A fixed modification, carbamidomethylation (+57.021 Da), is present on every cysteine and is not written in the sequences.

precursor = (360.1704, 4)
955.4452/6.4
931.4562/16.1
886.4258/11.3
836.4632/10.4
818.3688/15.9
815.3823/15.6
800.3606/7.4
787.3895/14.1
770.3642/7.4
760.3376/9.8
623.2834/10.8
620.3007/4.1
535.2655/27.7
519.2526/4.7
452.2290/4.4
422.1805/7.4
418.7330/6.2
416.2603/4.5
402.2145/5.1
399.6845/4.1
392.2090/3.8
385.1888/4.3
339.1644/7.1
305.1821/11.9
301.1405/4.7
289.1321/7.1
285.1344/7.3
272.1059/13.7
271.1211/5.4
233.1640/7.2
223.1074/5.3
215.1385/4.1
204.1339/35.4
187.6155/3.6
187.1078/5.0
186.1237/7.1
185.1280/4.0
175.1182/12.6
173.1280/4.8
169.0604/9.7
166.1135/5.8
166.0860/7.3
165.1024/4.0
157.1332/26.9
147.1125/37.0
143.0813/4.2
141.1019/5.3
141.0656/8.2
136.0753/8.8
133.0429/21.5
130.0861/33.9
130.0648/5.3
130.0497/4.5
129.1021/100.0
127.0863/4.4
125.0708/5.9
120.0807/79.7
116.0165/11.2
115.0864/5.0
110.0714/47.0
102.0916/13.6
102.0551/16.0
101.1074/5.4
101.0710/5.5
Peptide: CKLEFHACSTGK
How sure: 0.99
Mods: only the fixed ones
Theoretical neutral mass: 1436.6541 Da
Explained intensity: 62%
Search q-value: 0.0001
Source protein: Testican-1 (SPOCK1, Q08629)
Organism: Homo sapiens
Order taken from the database: C1-K2, E4-F5
Peak labels:
955.4452/6.4 = ?
931.4562/16.1 = ?
886.4258/11.3 = b7
836.4632/10.4 = ?
818.3688/15.9 = ?
815.3823/15.6 = b6
800.3606/7.4 = ?
787.3895/14.1 = a6
770.3642/7.4 = ?
760.3376/9.8 = y7
623.2834/10.8 = y6
620.3007/4.1 = ?
535.2655/27.7 = ?
519.2526/4.7 = ?
452.2290/4.4 = ?
422.1805/7.4 = ?
418.7330/6.2 = ?
416.2603/4.5 = ?
402.2145/5.1 = b3
399.6845/4.1 = b6-NH3^2
392.2090/3.8 = y4
385.1888/4.3 = b3-NH3
339.1644/7.1 = ?
305.1821/11.9 = y3
301.1405/4.7 = ?
289.1321/7.1 = b2
285.1344/7.3 = internal FH
272.1059/13.7 = b2-NH3
271.1211/5.4 = b2-H2O
233.1640/7.2 = ?
223.1074/5.3 = ?
215.1385/4.1 = ?
204.1339/35.4 = y2
187.6155/3.6 = ?
187.1078/5.0 = y2-NH3
186.1237/7.1 = y2-H2O
185.1280/4.0 = ?
175.1182/12.6 = ?
173.1280/4.8 = ?
169.0604/9.7 = ?
166.1135/5.8 = ?
166.0860/7.3 = ?
165.1024/4.0 = ?
157.1332/26.9 = ?
147.1125/37.0 = y1
143.0813/4.2 = ?
141.1019/5.3 = ?
141.0656/8.2 = ?
136.0753/8.8 = ?
133.0429/21.5 = a1
130.0861/33.9 = y1-NH3
130.0648/5.3 = ?
130.0497/4.5 = ?
129.1021/100.0 = y1-H2O
127.0863/4.4 = ?
125.0708/5.9 = ?
120.0807/79.7 = immonium F
116.0165/11.2 = ?
115.0864/5.0 = ?
110.0714/47.0 = immonium H
102.0916/13.6 = ?
102.0551/16.0 = immonium E
101.1074/5.4 = immonium K
101.0710/5.5 = ?

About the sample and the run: The specimen is from Homo sapiens. The sample: material: cerebrospinal fluid. Protein digestion was performed with trypsin. The instrument was Q Exactive. Fragments with a clear isotope pattern were recalculated as singly charged ions.